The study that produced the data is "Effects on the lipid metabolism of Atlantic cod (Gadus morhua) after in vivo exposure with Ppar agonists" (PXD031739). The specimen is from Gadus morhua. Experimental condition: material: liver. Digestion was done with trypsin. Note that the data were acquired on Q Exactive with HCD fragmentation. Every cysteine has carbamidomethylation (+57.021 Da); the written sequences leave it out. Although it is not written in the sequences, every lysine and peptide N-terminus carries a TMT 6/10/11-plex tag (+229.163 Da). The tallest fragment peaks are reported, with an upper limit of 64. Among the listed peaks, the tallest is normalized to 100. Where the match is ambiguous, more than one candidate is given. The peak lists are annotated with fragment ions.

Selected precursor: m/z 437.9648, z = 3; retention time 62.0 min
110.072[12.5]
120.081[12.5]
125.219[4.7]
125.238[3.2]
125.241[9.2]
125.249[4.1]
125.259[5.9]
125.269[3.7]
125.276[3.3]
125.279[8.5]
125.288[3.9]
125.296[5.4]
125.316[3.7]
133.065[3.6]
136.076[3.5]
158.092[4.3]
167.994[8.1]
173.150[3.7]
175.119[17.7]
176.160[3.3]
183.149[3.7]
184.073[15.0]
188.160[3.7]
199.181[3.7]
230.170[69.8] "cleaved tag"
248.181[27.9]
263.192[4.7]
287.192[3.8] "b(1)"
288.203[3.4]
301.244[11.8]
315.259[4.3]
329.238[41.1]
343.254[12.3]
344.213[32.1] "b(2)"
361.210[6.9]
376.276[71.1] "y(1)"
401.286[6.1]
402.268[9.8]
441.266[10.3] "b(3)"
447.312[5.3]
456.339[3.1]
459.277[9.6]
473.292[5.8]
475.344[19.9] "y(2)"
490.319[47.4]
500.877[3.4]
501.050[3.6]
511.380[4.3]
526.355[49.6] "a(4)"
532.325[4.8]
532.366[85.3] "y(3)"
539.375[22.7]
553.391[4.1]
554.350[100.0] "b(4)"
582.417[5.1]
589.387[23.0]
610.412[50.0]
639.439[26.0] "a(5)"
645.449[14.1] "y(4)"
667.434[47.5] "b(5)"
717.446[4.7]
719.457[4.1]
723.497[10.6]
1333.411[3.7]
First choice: GGPLLIGVK (confidence 99%)
Calculated mass: 1310.8692 Da
Bond coverage: 8 of 8
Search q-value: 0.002
Source protein: glutamine--fructose-6-phosphate transaminase (isomerizing) (gfpt1, A0A8C5F5D8)
Residues: 206-214
Protein's organism: Gadus morhua
Measured neutral mass: 1310.873 Da
Order not fixed by the main ion series: none